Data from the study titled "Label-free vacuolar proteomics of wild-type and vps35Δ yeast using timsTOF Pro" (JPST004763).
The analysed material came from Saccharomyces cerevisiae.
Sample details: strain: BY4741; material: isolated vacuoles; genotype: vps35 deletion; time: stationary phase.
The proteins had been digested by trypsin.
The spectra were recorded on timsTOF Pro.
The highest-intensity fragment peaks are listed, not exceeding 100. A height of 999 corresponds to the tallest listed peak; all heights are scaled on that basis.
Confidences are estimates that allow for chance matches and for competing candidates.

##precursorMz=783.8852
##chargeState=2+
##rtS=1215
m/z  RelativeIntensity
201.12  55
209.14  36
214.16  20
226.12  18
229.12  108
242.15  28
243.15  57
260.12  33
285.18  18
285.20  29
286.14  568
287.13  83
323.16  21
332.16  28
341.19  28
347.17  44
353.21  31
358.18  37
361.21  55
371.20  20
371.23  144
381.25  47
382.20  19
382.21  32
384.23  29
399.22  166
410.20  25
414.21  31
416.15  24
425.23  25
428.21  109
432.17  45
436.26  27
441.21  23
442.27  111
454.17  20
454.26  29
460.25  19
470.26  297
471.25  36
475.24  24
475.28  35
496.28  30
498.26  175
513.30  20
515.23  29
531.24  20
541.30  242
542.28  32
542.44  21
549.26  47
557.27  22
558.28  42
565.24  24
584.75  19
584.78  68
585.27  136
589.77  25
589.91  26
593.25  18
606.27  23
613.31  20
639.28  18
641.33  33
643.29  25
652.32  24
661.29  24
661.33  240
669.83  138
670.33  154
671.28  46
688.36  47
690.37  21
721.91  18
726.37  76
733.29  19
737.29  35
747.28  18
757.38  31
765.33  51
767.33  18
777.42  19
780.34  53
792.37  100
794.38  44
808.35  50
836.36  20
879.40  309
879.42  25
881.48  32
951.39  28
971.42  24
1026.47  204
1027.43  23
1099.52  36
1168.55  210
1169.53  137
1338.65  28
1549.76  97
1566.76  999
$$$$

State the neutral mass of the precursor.
Subtract 1.00728 from the m/z and multiply the result by 2: 1565.756 Da.

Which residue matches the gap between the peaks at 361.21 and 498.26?
The peaks are 137.05 apart, matching histidine (H) with residue mass 137.06.

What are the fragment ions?
| m/z | ion |
|---|---|
| 361.21 | y3 |
| 498.26 | y4 |
| 661.33 | y5 |
| 792.37 | y6 |
| 879.40 | y7 |
| 1026.47 | y8 |
| 549.26 | y9^2 |
| 1168.55 | y10 |
| 584.78 | y10^2 |
| 641.33 | y11^2 |
| 1338.65 | y12 |
| 669.83 | y12^2 |
| 726.37 | y13^2 |
| 229.12 | b2 |
| 286.14 | b3 |
| 399.22 | b4 |
| 470.26 | b5 |
| 541.30 | b6 |
| 688.36 | b7 |
| 757.38 | b8-H2O |
| 371.23 | a4 |
| 442.27 | a5 |
| 1566.76 | p |
| 242.15 | int(GIA) |
| 515.23 | int(YHVD) |
| 531.24 | int(MYHV) |
| 670.33 | y12^2+i |

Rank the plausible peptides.
DLGIAAFSMYHVDK
Match confidence: near certain, 99%
Other candidates: -

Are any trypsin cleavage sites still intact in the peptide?
Zero.

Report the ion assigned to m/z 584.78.
You are looking at y10^2 at m/z 584.78, which corresponds to the last 10 residues (AAFSMYHVDK), charge 2+.

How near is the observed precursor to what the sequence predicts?
Taking 783.8847 as the calculated m/z, the error equals +0.7 ppm.

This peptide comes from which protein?
Arginase (CAR1, P00812), residues 214 to 227.